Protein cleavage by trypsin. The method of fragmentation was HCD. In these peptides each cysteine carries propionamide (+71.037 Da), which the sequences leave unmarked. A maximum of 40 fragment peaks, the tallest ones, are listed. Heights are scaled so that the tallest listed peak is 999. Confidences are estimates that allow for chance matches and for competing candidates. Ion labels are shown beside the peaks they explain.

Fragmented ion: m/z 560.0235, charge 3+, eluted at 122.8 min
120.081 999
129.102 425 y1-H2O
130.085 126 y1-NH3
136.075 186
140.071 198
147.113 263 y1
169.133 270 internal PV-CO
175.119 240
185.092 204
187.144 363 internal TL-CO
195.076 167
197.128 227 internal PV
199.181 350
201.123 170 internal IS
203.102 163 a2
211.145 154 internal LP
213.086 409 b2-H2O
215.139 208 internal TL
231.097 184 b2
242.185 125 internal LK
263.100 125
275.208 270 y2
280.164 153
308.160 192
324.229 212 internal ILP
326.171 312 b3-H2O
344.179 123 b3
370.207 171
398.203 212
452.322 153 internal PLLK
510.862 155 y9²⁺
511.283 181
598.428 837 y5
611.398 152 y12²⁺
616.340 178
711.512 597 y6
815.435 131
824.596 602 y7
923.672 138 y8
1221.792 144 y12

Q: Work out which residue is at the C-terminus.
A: It is lysine (K).

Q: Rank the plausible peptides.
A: ETLISGGPVILPLLKK
Confidence: confident, 99%

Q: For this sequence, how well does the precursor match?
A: The error is +2.8 ppm relative to the theoretical m/z of 560.0220.